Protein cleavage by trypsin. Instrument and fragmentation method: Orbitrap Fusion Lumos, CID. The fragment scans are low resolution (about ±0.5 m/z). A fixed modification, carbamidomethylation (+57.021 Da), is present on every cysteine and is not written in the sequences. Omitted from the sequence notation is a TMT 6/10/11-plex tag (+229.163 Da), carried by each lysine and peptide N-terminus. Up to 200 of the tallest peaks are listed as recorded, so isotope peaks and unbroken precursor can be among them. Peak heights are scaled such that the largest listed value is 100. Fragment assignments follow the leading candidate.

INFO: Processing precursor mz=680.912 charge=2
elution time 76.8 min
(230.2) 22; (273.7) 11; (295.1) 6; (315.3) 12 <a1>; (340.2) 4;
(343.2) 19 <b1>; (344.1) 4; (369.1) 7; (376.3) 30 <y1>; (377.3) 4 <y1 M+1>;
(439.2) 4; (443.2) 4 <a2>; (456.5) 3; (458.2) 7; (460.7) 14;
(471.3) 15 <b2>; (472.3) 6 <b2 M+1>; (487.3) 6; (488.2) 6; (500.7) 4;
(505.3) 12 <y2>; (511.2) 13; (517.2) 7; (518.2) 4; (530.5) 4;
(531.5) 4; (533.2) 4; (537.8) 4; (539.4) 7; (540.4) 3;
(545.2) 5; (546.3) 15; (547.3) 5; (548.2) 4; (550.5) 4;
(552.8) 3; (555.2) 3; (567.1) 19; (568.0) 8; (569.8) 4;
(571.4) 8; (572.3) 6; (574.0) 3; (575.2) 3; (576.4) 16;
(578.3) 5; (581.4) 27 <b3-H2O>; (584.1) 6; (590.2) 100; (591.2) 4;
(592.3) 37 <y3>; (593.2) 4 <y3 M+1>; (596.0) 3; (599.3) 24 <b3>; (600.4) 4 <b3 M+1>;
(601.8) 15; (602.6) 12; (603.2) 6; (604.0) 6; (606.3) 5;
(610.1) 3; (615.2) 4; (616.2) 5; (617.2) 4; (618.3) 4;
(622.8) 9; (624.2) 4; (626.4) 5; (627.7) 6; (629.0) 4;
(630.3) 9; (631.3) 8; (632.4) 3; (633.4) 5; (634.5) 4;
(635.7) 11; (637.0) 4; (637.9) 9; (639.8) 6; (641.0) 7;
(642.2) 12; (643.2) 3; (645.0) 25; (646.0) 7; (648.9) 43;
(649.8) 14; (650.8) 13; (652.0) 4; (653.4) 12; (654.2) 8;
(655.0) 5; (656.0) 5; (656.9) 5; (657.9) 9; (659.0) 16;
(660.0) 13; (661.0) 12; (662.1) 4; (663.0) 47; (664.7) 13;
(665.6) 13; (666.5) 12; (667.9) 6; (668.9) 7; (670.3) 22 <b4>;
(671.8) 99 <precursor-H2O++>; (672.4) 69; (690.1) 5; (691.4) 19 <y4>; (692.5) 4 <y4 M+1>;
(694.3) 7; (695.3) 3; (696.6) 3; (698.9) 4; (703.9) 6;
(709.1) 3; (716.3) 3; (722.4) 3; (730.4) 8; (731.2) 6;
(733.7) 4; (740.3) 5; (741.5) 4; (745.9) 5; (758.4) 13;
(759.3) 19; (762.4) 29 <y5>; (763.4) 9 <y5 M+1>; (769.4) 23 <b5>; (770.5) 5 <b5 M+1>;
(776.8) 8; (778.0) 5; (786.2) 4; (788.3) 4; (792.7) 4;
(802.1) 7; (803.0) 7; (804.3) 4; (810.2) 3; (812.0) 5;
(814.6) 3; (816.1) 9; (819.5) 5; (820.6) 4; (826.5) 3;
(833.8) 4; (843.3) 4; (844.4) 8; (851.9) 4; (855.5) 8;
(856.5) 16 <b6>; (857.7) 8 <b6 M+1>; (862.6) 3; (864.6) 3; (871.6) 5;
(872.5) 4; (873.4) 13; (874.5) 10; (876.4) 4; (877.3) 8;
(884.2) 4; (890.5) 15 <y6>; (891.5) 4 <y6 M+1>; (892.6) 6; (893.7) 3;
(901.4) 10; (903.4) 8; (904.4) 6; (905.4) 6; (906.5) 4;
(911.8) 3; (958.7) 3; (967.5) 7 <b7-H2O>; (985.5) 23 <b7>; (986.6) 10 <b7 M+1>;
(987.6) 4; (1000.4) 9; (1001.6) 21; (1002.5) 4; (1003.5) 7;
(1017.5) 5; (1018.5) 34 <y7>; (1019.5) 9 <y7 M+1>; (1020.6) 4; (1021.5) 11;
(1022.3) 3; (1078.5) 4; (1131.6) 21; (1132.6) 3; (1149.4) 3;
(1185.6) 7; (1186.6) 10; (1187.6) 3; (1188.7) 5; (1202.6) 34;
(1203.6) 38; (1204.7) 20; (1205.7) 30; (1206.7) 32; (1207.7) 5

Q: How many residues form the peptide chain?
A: Residues: 8.

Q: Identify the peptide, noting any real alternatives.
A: LQQAVSEK
Probability correct: 99%

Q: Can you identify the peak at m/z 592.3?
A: At m/z 592.3 the ion is y3, which denotes the last 3 residues (SEK), charge 1+.